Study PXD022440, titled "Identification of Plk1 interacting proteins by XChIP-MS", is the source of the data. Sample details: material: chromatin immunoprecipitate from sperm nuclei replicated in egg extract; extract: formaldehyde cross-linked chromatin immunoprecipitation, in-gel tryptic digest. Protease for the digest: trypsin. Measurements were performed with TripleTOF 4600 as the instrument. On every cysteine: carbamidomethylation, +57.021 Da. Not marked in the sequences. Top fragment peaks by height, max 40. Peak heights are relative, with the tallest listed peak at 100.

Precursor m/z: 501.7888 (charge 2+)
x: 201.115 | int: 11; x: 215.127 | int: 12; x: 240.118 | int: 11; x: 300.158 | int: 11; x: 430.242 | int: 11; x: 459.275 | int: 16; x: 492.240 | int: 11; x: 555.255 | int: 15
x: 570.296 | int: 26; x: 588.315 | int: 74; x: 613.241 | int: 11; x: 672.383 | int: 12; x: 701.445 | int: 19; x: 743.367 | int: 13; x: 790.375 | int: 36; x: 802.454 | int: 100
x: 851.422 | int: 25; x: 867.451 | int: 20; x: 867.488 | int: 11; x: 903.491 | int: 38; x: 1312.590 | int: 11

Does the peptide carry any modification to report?
None.

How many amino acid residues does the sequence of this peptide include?
9 amino acid residues.

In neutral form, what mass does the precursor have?
Applying (m/z − 1.00728) × 2 yields 1001.563 Da.

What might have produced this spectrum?
VTTLENGLR
Assignment confidence: 0.98

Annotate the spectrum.
y_4 459.275, y_5 588.315, y_7 802.454, y_8 903.491, y_5-H2O 570.296

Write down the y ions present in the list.
y4, y5, y7 and y8.